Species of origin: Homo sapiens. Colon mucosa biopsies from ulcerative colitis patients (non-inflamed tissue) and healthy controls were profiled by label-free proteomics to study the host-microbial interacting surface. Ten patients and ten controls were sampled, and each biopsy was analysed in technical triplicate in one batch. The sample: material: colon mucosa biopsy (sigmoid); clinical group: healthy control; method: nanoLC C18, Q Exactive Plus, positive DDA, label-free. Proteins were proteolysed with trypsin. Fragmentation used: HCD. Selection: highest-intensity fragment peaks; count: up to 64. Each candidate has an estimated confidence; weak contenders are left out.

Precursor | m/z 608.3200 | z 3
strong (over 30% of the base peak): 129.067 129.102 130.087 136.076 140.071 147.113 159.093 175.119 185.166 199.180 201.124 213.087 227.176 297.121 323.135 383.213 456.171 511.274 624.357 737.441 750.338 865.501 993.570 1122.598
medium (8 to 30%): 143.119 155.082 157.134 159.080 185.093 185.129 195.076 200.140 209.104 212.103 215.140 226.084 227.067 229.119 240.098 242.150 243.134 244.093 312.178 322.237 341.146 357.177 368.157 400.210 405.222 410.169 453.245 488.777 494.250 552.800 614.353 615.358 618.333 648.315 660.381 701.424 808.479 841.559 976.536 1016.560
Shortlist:
  ETQDLIEQGALLQAHR selected as M+1	90%
Mods: none
Elemental formula: C77H128N24O27
Calculated mass: 1820.9381 Da
Intensity explained: 57%
Observed mass: 1821.938 Da (M+1 peak)
Stretches of unproven order: E1-I6, E7-Q8
Fragment assignments: 175.119: y1+, 312.178: y2+, 383.213: y3+, 511.274: y4+, 624.357: y5+, 737.441: y6+, 808.479: y7+, 865.501: y8+, 1122.598: y10+, 494.250: y4-NH3+, 976.536: y9-NH3+, 552.800: y10-H2O++, 213.087: b2-H2O+, 341.146: b3-H2O+, 456.171: b4-H2O+, 129.067: int(GA), 157.134: int(AL-CO), 185.129: int(AL), 199.180: int(LI-CO), 201.124: int(DL-CO), 209.104: int(AH), 215.140: int(IE-CO), 227.176: int(LI), 229.119: int(DL), 242.150: int(LQ), 243.134: int(IE), 244.093: int(QD), 357.177: int(QDL)